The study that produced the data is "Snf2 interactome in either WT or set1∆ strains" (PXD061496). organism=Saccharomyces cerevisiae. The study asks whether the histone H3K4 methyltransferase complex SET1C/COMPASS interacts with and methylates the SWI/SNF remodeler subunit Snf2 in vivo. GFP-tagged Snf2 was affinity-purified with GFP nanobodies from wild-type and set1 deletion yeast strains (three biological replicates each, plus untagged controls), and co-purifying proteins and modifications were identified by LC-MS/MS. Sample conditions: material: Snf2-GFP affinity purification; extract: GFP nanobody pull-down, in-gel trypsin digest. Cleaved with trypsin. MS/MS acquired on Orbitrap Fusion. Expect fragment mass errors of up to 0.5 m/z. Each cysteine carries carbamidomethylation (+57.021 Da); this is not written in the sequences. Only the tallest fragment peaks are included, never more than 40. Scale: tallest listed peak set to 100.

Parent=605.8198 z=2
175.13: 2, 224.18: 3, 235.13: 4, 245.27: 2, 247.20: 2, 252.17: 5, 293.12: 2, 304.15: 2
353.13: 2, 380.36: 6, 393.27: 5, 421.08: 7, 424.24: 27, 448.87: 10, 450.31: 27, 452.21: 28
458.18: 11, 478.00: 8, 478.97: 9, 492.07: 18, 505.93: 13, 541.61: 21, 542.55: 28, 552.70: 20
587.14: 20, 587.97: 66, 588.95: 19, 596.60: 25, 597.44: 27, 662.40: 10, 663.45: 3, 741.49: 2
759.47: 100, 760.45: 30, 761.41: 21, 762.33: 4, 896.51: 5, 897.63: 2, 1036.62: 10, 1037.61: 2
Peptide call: SINHPPDFKR
Estimated confidence: 0.99
Chemical formula: C54H83N17O15
Error: -0.3 ppm
Explained intensity: 50%
Backbone bonds with an ion: 6 of 9
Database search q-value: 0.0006
Source protein: Transcription regulatory protein SNF2 (SNF2, P22082)
Protein positions: 283-292
Protein's organism: Saccharomyces cerevisiae
Precursor neutral mass: 1209.625 Da
Residues whose order the peaks leave open: S1-I2, P6-D7, F8-K9
Fragment annotation: y(1) (175.13), y(6)^2+ (380.36), a(4) (424.24), y(7)^2+ (448.87), y(3) (450.31), b(4) (452.21), y(8)^2+ (505.93), y(5) (662.40), y(5) iso1 (663.45), y(6)-18 (741.49), y(6) (759.47), y(6) iso1 (760.45), b(7) (761.41), b(7) iso1 (762.33), y(7) (896.51), y(7) iso1 (897.63), b(9) (1036.62), b(9) iso1 (1037.61)